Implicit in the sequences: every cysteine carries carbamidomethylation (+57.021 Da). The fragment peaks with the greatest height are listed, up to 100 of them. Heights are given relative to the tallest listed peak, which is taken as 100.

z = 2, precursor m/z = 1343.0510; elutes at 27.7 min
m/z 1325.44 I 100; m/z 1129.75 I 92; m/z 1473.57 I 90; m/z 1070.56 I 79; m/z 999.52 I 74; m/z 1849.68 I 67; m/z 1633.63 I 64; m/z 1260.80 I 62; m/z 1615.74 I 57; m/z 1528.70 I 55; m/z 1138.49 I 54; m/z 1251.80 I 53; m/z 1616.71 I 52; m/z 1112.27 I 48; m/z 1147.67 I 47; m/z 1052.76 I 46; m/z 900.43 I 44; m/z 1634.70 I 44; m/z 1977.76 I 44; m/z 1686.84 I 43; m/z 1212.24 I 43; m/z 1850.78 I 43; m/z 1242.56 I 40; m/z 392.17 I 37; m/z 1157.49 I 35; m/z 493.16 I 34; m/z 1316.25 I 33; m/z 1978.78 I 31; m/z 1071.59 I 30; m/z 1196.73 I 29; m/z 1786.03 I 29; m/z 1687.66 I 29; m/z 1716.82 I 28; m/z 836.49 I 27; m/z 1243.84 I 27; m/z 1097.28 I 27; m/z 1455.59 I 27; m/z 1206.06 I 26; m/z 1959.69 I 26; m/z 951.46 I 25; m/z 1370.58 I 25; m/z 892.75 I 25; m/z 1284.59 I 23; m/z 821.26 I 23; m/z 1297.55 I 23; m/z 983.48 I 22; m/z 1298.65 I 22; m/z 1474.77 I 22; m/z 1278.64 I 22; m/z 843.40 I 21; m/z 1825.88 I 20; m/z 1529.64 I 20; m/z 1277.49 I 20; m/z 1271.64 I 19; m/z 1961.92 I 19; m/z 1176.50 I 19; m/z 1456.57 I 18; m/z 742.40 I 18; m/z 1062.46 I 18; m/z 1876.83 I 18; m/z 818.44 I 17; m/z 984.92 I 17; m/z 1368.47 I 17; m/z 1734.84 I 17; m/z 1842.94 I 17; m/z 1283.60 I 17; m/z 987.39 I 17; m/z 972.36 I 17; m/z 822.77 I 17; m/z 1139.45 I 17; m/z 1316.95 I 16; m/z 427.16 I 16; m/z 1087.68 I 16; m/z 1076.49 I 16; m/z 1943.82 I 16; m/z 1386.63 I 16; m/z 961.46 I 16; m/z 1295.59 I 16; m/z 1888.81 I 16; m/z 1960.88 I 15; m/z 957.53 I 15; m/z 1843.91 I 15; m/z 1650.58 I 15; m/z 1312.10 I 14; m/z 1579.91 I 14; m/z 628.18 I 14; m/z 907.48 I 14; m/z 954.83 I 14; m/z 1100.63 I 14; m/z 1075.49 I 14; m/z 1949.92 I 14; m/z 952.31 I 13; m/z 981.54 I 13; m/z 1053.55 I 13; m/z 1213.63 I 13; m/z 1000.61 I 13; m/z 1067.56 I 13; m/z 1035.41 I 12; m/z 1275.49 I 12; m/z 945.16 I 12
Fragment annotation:
  392.17 y3 +PEF
  493.16 y4 +T
  836.49 y9
  951.46 y10 +D
  1212.24 y12 +CT
  1283.60 y13 +A
  1370.58 y14 +S
  1528.70 y16 +GT
  1615.74 y17 +S
  1686.84 y18 +A
  1786.03 y19 +V
  1842.94 y20 +G
  1943.82 y21 +T
  1242.56 y26^2+
  628.18 b6
  742.40 b7 +N
  843.40 b8 +T
  900.43 b9 +G
  999.52 b10 +V
  1070.56 b11 +A
  1157.49 b12 +S
  1473.57 b16
  1633.63 b17 +C
  1734.84 b18 +T
  1849.68 b19 +D
  1977.76 b21 +GA
  1147.67 b25^2+
  1260.80 b27^2+ +PE
  818.44 y9-H2O
  981.54 b10-H2O
  1297.55 b14-H2O
  1455.59 b16-H2O
  1716.82 b18-H2O
  1888.81 b20-H2O
  1959.69 b21-H2O
  952.31 y10 M+1
  1000.61 b10 M+1
  1071.59 b11 M+1
  1298.65 b14-H2O M+1
  1456.57 b16-H2O M+1
  1474.77 b16 M+1
  1529.64 y16 M+1
  1616.71 y17 M+1
  1634.70 b17 M+1
  1687.66 y18 M+1
  1843.91 y20 M+1
  1850.78 b19 M+1
  1960.88 b21-H2O M+1
  1978.78 b21 M+1
Plausible peptides:
1. SNDSHSNTGVASGTSACTDGAGSATPEF | confident
PTMs: only the fixed ones; Share of listed intensity explained: 58%; Cleavages seen: 18 of 27; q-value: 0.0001; Source protein: Uncharacterized protein (Tb09.160.4750, Q38ET1); Precursor neutral mass: 2684.087 Da; Stretches of unproven order: S1-N2, D3-S6, G13-T14, G20-A21, G22-A24, P26-E27

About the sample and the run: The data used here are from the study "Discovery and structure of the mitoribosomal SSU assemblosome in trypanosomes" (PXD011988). Sampled organism(s): Trypanosoma brucei brucei TREU927. Experimental condition: strain: TREU927; material: affinity-purified mitoribosomal small subunit assembly intermediate. The peptides come from proteins digested with trypsin. Spectra from LTQ Orbitrap Elite. Fragments were measured at unit resolution, so match them within 0.5 m/z.